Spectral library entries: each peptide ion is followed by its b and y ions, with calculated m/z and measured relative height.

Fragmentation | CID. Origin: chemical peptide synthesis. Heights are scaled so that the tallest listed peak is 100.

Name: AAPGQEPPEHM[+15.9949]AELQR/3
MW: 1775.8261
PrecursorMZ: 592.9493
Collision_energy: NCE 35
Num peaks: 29
175.119 1 y(1)
208.634 1 y(3)++
240.134 1 b(3)
273.156 1 y(4)++
297.156 1 b(4)
303.178 1 y(2)
382.192 1 y(6)++
416.262 1 y(3)
425.214 3 b(5)
507.736 2 b(10)++
515.243 1 y(8)++
554.257 10 b(6)
563.769 2 y(9)++
581.253 7 b(11)++
612.296 44 y(10)++
616.341 1 y(5)
616.772 1 b(12)++
651.310 1 b(7)
676.817 11 y(11)++
737.835 1 b(14)++
740.846 8 y(12)++
748.362 1 b(8)
763.377 2 y(6)
769.357 18 y(13)++
817.883 100 y(14)++
877.405 1 b(9)
900.436 1 y(7)
1014.464 1 b(10)
1029.478 1 y(8)

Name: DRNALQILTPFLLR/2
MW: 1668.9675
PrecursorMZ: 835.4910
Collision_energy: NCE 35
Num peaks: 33
272.135 1 b(2)
288.203 1 y(2)
386.178 1 b(3)
401.287 1 y(3)
406.225 1 b(7)++
430.274 1 y(7)++
457.215 1 b(4)
486.816 1 y(8)++
513.291 1 b(9)++
548.355 1 y(4)
561.817 1 b(10)++
570.299 1 b(5)
607.387 1 y(10)++
635.351 1 b(11)++
645.408 6 y(5)
691.893 1 b(12)++
698.358 2 b(6)
699.927 6 y(12)++
746.456 4 y(6)
777.978 100 y(13)++
811.442 2 b(7)
859.540 6 y(7)
924.526 4 b(8)
972.624 6 y(8)
1025.574 7 b(9)
1100.683 7 y(9)
1122.627 1 b(10)
1213.767 3 y(10)
1269.695 2 b(11)
1284.804 3 y(11)
1382.779 3 b(12)
1398.847 5 y(12)
1495.863 6 b(13)

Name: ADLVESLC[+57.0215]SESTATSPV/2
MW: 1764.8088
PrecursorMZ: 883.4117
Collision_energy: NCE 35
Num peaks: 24
300.155 12 b(3)
302.171 1 y(3)
399.224 19 b(4)
403.219 6 y(4)
474.256 9 y(5)
528.266 32 b(5)
575.304 9 y(6)
615.298 22 b(6)
662.336 15 y(7)
728.383 70 b(7)
791.378 14 y(8)
888.413 10 b(8)
975.445 21 b(9)
1038.441 100 y(10)
1104.488 41 b(10)
1151.525 30 y(11)
1191.520 29 b(11)
1238.557 77 y(12)
1292.568 13 b(12)
1363.605 32 b(13)
1367.599 67 y(13)
1464.652 2 b(14)
1466.668 6 y(14)
1551.684 2 b(15)

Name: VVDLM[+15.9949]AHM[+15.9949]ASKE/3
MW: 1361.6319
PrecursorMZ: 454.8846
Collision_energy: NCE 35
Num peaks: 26
148.060 1 y(1)
182.097 1 y(3)++
199.144 13 b(2)
276.155 1 y(2)
291.134 1 y(5)++
314.171 2 b(3)
359.663 1 y(6)++
363.187 1 y(3)
391.697 1 b(7)++
395.182 2 y(7)++
427.255 1 b(4)
465.215 1 b(8)++
468.699 3 y(8)++
500.733 1 b(9)++
525.241 8 y(9)++
544.249 1 b(10)++
574.291 3 b(5)
581.260 1 y(5)
582.755 100 y(10)++
632.289 9 y(11)++
645.328 1 b(6)
718.319 1 y(6)
789.356 1 y(7)
936.391 1 y(8)
1000.459 1 b(9)
1087.491 1 b(10)

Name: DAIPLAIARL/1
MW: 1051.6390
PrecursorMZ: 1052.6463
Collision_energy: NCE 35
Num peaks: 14
300.155 1 b(3)
359.240 1 y(3)
397.208 1 b(4)
472.324 1 y(4)
510.292 1 b(5)
543.361 1 y(5)
581.329 4 b(6)
656.445 1 y(6)
694.413 2 b(7)
753.498 5 y(7)
765.451 1 b(8)
866.582 2 y(8)
921.552 10 b(9)
937.619 100 y(9)

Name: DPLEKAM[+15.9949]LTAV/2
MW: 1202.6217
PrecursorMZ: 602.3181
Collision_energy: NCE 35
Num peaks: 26
189.123 7 y(2)
213.087 2 b(2)
290.171 5 y(3)
292.158 1 b(5)++
326.171 11 b(3)
375.215 1 y(7)++
401.194 2 b(7)++
403.255 6 y(4)
455.214 23 b(4)
457.736 4 b(8)++
496.278 12 y(9)++
508.260 36 b(9)++
543.779 100 b(10)++
544.805 55 y(10)++
550.291 5 y(5)
583.309 13 b(5)
621.328 3 y(6)
654.346 8 b(6)
749.423 23 y(7)
801.381 16 b(7)
878.465 19 y(8)
914.465 26 b(8)
991.549 5 y(9)
1015.513 36 b(9)
1086.550 9 b(10)
1088.602 1 y(10)